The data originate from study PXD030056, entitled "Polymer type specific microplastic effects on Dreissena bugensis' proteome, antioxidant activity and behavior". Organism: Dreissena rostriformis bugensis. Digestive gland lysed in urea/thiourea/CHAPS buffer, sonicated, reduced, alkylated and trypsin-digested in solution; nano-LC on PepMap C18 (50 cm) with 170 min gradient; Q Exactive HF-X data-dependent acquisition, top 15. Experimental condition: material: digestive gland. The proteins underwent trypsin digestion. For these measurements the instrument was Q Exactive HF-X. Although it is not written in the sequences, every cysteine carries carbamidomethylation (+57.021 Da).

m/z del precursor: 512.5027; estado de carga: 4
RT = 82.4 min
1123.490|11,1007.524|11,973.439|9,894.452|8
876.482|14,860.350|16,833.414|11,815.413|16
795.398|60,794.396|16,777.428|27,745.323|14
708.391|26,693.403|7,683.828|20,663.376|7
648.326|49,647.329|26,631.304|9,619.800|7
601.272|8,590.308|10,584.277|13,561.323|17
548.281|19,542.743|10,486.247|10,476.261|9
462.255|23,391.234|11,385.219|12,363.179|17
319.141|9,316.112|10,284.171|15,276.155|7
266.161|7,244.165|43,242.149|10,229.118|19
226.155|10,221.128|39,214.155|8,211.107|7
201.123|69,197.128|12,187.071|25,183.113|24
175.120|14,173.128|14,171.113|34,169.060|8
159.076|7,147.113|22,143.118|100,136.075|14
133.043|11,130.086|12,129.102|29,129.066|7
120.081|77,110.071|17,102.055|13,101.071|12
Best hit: DIRYPTSIQLDGSDAMHK
ID confidence: secure
Calculated mass: 2045.9840 Da; Backbone bonds with an ion: 11 of 17; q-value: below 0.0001; Protein: Mitochondrial enolase superfamily member 1 (DPMN_091652, A0A9D4QZB0); Position in protein: 14-31; Residues the ladder does not order: D1-I2, P5-S7, I8-Q9, G12-S13, A15-M16
Peak identities:
| m/z | ion |
|---|---|
| 147.113 | y1 +K |
| 284.171 | y2 +H |
| 486.247 | y4 +AM |
| 601.272 | y5 +D |
| 745.323 | y7 +GS |
| 860.350 | y8 +D |
| 973.439 | y9 +L |
| 229.118 | b2 +DI |
| 385.219 | b3 +R |
| 548.281 | b4 +Y |
| 833.414 | b7 +PTS |
| 129.102 | y1-H2O |
| 130.086 | y1-NH3 |
| 266.161 | y2-H2O |
| 542.743 | y10-NH3++ |
| 211.107 | b2-H2O |
| 201.123 | a2 |
| 101.071 | immonium Q |
| 110.071 | immonium H |
| 136.075 | immonium Y |
Likely co-fragmented peptide: GIAGACMEDKLFPK/3 at m/z 512.92, with b2 171.113, b3 242.149, y2 244.165, y3 391.234, y7 876.482, y8 1007.524